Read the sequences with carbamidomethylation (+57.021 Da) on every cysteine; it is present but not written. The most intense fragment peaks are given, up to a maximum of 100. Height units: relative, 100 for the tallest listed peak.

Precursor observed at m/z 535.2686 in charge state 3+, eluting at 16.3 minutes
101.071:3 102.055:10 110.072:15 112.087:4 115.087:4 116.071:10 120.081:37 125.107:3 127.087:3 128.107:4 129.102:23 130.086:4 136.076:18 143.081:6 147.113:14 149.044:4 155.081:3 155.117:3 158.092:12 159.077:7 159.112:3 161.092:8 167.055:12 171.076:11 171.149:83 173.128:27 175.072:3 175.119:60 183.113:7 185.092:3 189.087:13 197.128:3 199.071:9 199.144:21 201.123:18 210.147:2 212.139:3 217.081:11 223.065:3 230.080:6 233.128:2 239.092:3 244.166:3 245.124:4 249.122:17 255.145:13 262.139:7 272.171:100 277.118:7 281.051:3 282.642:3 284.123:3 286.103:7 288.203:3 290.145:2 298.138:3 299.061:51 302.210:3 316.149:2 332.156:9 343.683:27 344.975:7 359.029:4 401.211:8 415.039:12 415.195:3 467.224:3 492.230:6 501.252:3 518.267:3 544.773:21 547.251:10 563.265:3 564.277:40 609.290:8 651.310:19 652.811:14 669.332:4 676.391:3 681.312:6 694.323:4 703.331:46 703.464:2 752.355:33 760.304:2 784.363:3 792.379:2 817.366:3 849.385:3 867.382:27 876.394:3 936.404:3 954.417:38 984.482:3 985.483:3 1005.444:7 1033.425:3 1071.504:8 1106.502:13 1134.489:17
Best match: VVTSESSLDREEPR 99%
Elemental formula: C65H110N20O27
Theoretical neutral mass: 1602.7849 Da
Precursor mass error: -0.6 ppm
Cleavages seen: 9 of 13
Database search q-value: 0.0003
Protein: Uncharacterized protein (PTTT1_LOCUS12155, A0A8J9S2S0)
Residues the ladder does not order: S7-D9, R10-E11
Ion assignments:
mz,ion
272.171,y2
171.149,a2
175.119,y1
703.331,y12++
343.683,y5++
544.773,y9++
199.144,b2
652.811,y11++
255.145,y2-NH3
158.092,y1-NH3
102.055,Imm-E
609.290,y10++
401.211,y3
1071.504,y9-NH3
669.332,y5-NH3
112.087,Imm-R-NH3
694.323,y12-H2O++
784.363,y6-NH3
415.195,REE internal
298.138,SLD-H2O internal
501.252,y8++
985.483,y8-NH3 M+1
984.482,y8-NH3
316.149,SLD internal

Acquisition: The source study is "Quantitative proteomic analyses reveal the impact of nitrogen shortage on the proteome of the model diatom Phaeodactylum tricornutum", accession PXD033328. The biological material was derived from Phaeodactylum tricornutum. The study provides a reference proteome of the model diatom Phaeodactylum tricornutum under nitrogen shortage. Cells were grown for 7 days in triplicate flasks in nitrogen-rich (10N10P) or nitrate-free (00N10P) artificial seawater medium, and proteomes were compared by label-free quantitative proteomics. Experimental condition: strain: Pt1 CCMP2561; material: cells; time: 7 days. The proteins had been digested by trypsin. Instrument: Q Exactive HF (fragmentation by HCD).